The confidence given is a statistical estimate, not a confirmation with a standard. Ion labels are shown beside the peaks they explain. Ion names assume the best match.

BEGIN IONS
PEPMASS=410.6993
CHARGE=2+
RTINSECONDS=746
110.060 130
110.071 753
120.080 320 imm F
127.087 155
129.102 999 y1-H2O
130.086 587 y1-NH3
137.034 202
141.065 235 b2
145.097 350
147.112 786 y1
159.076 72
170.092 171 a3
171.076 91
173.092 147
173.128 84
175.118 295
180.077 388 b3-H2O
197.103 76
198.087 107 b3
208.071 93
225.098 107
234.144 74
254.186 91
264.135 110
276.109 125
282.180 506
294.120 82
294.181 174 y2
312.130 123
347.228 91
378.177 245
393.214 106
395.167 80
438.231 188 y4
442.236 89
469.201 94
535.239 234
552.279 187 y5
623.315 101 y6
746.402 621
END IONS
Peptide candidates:
#1 GT[-18.0106]GANGSFK - favoured

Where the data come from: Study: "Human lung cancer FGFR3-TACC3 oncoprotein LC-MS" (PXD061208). Organism(s): Homo sapiens. Experimental condition: strain: A549; material: cell lysate immunoprecipitate; genotype: FGFR3 overexpression; extract: anti-FLAG immunoprecipitation. Digestion enzyme: trypsin. Spectra from Orbitrap Exploris 480, fragmentation method HCD.